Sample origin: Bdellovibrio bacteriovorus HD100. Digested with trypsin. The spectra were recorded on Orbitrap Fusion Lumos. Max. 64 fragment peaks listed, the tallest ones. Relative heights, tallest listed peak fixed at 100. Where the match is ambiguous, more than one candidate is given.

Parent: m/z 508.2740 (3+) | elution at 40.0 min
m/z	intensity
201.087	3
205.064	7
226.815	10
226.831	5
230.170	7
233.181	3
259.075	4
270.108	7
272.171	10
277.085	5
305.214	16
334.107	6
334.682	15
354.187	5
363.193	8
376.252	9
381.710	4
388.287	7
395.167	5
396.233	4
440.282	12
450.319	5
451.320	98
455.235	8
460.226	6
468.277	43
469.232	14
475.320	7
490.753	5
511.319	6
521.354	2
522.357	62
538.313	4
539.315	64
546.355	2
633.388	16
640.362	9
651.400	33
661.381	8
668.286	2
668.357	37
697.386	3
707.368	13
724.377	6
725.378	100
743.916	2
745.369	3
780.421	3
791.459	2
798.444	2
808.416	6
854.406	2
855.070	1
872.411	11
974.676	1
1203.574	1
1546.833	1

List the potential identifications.
1. [+304.2071]-YAEGM[+15.9949]EAK[+304.2071] (99%)

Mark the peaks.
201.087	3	int AE
205.064	7	int GM[+15.9949]
226.815	10	?
226.831	5	?
230.170	7	?
233.181	3	?
259.075	4	int M[+15.9949]E-H2O
270.108	7	?
272.171	10	?
277.085	5	int M[+15.9949]E
305.214	16	intact tag
334.107	6	int EGM[+15.9949]
334.682	15	?
354.187	5	?
363.193	8	?
376.252	9	?
381.710	4	?
388.287	7	?
395.167	5	?
396.233	4	?
440.282	12	a1
450.319	5	?
451.320	98	y1
455.235	8	?
460.226	6	?
468.277	43	b1
469.232	14	?
475.320	7	?
490.753	5	?
511.319	6	a2
521.354	2	?
522.357	62	y2
538.313	4	?
539.315	64	b2
546.355	2	?
633.388	16	y3-H2O
640.362	9	a3
651.400	33	y3
661.381	8	?
668.286	2	?
668.357	37	b3
697.386	3	a4
707.368	13	b4-H2O
724.377	6	?
725.378	100	b4
743.916	2	?
745.369	3	?
780.421	3	y4-H2O
791.459	2	y5-CH4SO
798.444	2	?
808.416	6	b5-CH4SO
854.406	2	b5-H2O
855.070	1	?
872.411	11	b5
974.676	1	?
1203.574	1	?
1546.833	1	?

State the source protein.
Large ribosomal subunit protein bL9 (rplI, Q6MRP1), residues 132 to 139.

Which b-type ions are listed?
b1, b2, b3, b4 and b5.